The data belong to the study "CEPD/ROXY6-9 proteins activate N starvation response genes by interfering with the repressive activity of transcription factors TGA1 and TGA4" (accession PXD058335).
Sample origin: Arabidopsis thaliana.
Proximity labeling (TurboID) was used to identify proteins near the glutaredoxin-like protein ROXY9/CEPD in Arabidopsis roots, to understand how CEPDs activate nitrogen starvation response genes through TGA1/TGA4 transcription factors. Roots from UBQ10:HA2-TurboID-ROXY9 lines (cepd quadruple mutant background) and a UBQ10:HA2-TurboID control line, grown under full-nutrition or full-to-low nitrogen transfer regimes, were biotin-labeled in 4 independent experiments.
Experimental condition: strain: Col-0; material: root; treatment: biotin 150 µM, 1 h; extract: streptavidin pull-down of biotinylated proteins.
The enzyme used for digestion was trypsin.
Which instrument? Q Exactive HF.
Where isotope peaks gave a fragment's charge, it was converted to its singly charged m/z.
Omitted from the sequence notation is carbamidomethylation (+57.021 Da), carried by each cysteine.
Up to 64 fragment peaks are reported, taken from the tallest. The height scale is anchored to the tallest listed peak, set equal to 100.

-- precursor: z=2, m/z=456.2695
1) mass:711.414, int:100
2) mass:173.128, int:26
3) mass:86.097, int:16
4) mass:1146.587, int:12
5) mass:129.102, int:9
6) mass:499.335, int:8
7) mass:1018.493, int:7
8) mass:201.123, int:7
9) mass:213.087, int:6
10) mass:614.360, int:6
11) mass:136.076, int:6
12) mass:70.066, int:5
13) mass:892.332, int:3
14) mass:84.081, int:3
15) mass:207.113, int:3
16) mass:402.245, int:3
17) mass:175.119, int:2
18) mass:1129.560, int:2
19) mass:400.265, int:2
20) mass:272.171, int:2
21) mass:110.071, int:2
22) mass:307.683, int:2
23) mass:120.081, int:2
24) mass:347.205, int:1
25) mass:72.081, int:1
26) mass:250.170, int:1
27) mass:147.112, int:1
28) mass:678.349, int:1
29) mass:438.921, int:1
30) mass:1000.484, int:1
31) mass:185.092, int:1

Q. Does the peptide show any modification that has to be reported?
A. Modifications to report: none.

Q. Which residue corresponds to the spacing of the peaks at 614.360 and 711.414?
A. The gap amounts to 97.054; the matching residue is proline (P) at residue mass 97.053.

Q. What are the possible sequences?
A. {"SLPDVKPR": 0.99}

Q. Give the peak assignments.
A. 711.414 -> y6, 173.128 -> a2, 86.097 -> immonium L/I, 499.335 -> y4, 201.123 -> b2, 213.087 -> internal PD, 614.360 -> y5, 70.066 -> immonium P, 84.081 -> immonium K-17, 175.119 -> y1, 400.265 -> y3, 272.171 -> y2, 307.683 -> y5^2, 347.205 -> y6-18^2, 72.081 -> immonium V, 250.170 -> y4^2, 185.092 -> internal PD-28

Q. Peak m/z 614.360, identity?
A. Ion y5 is the peak at m/z 614.360: the last 5 residues (DVKPR), charge 1+.

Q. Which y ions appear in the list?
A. y1, y2, y3, y4, y5 and y6.

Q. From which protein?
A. Topless-related protein 4 (TPR4, Q27GK7), residues 738 to 745; it is shared, with other genes numbering 2.

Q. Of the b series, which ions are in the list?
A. b2.